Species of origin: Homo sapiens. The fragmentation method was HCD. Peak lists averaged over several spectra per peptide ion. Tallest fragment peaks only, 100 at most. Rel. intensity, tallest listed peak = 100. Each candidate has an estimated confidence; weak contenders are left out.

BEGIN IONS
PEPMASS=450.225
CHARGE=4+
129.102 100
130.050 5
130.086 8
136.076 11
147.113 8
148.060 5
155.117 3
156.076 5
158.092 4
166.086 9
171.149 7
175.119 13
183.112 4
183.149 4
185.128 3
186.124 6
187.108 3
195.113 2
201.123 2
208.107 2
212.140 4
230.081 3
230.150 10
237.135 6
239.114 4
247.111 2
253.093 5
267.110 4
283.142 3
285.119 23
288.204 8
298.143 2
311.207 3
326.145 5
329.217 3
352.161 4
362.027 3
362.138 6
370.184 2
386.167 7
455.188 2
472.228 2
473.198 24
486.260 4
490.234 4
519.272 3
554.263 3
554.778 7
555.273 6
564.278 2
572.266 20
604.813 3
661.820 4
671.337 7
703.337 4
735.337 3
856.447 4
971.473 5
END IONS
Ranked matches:
1) TKVM[Oxidation]DVHDGKVVSTHE (secure)
Chemical formula: C75H124N22O27S
Matched intensity: 43%
Bond coverage: 12 of 15
Assignments: {"y1-H2O": 130.050, "y1": 148.060, "b2-H2O": 212.140, "b2": 230.150, "y2-H2O": 267.110, "y2": 285.119, "b3-H2O": 311.207, "internal STH": 326.145, "b3": 329.217, "internal DVH": 352.161, "internal VM[Oxidation]D": 362.138, "y10^3": 370.184, "y3": 386.167, "y4-H2O": 455.188, "y4": 473.198, "internal KVM[Oxidation]D": 490.234, "y5-H2O": 554.263, "y10^2": 554.778, "b10-H2O^2": 555.273, "b10^2": 564.278, "y5": 572.266, "b11-H2O^2": 604.813, "y12^2": 661.820, "y6": 671.337, "y13-CH4SO^2": 703.337, "y13^2": 735.337, "y8": 856.447, "y9": 971.473}